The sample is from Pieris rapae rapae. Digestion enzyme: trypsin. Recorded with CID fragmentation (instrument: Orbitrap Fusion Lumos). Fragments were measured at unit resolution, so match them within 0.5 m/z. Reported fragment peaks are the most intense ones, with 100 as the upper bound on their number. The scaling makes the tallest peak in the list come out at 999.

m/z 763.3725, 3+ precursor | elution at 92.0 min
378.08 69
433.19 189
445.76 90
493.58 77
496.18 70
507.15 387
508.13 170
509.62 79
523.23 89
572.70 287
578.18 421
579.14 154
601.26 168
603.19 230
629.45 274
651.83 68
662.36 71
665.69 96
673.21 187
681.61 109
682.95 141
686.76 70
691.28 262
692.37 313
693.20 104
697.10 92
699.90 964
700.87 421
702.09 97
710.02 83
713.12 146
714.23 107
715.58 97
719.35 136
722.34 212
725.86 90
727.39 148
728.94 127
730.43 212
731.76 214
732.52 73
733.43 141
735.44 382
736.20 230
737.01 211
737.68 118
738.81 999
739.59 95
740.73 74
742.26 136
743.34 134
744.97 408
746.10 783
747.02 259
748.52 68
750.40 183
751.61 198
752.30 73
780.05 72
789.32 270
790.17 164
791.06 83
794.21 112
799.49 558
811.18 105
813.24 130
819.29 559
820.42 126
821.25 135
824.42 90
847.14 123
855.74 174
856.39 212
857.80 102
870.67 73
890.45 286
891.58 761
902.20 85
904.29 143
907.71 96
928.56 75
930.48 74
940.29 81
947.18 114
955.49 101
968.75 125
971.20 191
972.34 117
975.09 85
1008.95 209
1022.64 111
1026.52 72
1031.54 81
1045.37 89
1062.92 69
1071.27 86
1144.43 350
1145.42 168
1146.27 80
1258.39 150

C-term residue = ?
Residue: lysine (K).

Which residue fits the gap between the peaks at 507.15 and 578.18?
They sit 71.03 apart, and that matches alanine (A) (residue mass 71.04).

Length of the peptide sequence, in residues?
22 residues long.

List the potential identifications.
#1 LLDDENDGVLTNVAGALAEC[Carbamidomethyl]AK - secure

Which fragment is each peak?
b(13)(2+)	699.90
b(18)(2+)	891.58
y(8)	819.29
b(16)(2+)	799.49
y(5)	578.18
y(4)	507.15
b(14)(2+)	735.44
y(9)	890.45
y(6)	691.28
y(12)(2+)	603.19
y(4) M+1	508.13
y(5) M+1	579.14
y(8) M+1	820.42
y(20)(2+)	1031.54
y(3)	378.08

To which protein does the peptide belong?
Armadillo repeat-containing protein gudu (PIBRA_LOCUS12891, A0A9P0XJC6, Pieris brassicae), residues 379 to 400.

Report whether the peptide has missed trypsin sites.
Missed cleavages: none.